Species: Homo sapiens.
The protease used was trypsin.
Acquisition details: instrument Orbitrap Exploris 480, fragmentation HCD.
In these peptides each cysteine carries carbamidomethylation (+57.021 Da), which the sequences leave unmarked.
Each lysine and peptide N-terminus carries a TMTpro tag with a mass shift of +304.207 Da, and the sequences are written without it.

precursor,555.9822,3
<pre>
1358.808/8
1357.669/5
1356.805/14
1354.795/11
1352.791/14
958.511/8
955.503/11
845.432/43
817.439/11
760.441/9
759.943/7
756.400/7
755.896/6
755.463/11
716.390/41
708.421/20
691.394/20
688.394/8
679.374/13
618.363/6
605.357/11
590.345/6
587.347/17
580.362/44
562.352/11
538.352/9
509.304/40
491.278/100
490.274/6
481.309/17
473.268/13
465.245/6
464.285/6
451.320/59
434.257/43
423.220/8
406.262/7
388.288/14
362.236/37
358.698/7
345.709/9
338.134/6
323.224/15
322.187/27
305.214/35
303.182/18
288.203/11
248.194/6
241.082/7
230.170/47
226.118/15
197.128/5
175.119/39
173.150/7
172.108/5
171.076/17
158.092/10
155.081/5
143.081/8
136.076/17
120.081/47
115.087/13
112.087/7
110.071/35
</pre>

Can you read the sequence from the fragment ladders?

Precursor record: m/z 555.9822 | charge 3+ | neutral mass 1664.925 Da.

y ions: C-terminus first, starting mass water plus a proton (19.018):
y1 451.320: +432.302 = K(+304.21)
y2 580.362: +129.042 = E
y3 708.421: +128.059 = Q
What remains between the final y ion and the whole peptide (MH+)? 957.51 = residues not identified by this step

Here is the b series, read from the N-terminus and starting from a proton (1.007):
b1 434.257: +433.250 = E with the terminal +304.21
b2 491.278: +57.021 = G
b4 716.390: +225.112 = maybe P + Q; order not shown
b5 845.432: +129.042 = E
b6 958.511: +113.079 = L/I
From the last b ion up to MH+ less water: 689.41 = residues not identified by this step

These singly charged ions give only part of the sequence: EG[225.112]ELQEK. Read L as L or I.

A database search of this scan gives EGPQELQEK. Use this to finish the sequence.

PQ accounts for the 225.112 gap (calc. 225.111).
The whole peptide comes to 1664.923 Da, against 1664.925 measured.

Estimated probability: 99%
Matched peaks: 305.21: cleaved tag, 345.71: y3-H2O(2+), 406.26: a1, 434.26: b1, 451.32: y1, 473.27: b2-H2O, 491.28: b2, 562.35: y2-H2O, 580.36: y2, 688.39: a4, 691.39: y3-NH3, 708.42: y3, 716.39: b4, 817.44: a5, 845.43: b5, 958.51: b6